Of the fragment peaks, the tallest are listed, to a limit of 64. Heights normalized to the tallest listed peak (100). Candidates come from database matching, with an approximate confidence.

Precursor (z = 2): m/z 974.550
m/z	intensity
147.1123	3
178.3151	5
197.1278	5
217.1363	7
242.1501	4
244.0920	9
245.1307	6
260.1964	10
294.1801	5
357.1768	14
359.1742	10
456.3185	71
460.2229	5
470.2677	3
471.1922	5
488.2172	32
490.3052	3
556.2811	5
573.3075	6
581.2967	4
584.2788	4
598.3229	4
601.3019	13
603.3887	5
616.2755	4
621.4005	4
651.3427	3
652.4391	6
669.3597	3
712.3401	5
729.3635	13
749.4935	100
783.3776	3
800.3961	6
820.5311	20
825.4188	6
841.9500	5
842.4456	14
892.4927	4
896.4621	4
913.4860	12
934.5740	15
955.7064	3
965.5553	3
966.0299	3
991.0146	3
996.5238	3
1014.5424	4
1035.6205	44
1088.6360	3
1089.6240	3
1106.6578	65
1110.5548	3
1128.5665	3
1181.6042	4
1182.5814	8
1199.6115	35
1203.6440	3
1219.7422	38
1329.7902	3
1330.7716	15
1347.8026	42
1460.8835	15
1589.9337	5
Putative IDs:
* MLNEIQLATNAPPVPVLK: firm, 99%
Modified residues: none; Calculated monoisotopic mass: 1947.0863 Da; Backbone bonds with an ion: 14 of 17; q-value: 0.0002; Neutral mass: 1947.085 Da
Interpreted peaks: 147.1123 y(1) | 197.1278 int PV | 217.1363 a(2) | 242.1501 int IQ | 244.0920 int NE | 245.1307 b(2) | 260.1964 y(2) | 294.1801 int PPV | 357.1768 int LNE | 359.1742 b(3) | 456.3185 y(4) | 460.2229 a(4) | 471.1922 b(4)-17 | 488.2172 b(4) | 490.3052 int PPVPV | 573.3075 a(5) | 584.2788 b(5)-17 | 601.3019 b(5) | 603.3887 int PPVPVL | 652.4391 y(6) | 712.3401 b(6)-17 | 729.3635 b(6) | 749.4935 y(7) | 820.5311 y(8) | 825.4188 b(7)-17 | 842.4456 b(7) | 896.4621 b(8)-17 | 913.4860 b(8) | 934.5740 y(9) | 965.5553 parent-18^2 | 966.0299 parent-17^2 | 996.5238 b(9)-18 | 1035.6205 y(10) | 1089.6240 y(11)-17 | 1106.6578 y(11) | 1110.5548 b(10)-18 | 1128.5665 b(10) | 1181.6042 b(11)-18 | 1182.5814 b(11)-17 | 1199.6115 b(11) | 1219.7422 y(12) | 1329.7902 y(13)-18 | 1330.7716 y(13)-17 | 1347.8026 y(13) | 1460.8835 y(14) | 1589.9337 y(15)

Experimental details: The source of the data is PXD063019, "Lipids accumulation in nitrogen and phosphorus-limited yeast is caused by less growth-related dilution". Organisms in this study: Yarrowia lipolytica and Rhodotorula toruloides. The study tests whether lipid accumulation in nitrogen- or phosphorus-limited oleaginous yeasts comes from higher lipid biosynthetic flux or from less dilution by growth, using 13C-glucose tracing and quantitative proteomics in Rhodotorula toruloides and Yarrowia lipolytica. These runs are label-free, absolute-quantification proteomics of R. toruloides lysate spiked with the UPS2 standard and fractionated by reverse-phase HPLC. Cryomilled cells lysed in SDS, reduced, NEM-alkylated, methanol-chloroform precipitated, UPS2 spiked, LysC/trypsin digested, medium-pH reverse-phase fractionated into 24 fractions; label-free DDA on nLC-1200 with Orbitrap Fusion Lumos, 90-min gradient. Experimental condition: strain: IFO0880; material: cells; method: label-free data-dependent acquisition, Orbitrap Fusion Lumos. Protein digestion was performed with trypsin. Precursors were fragmented using HCD.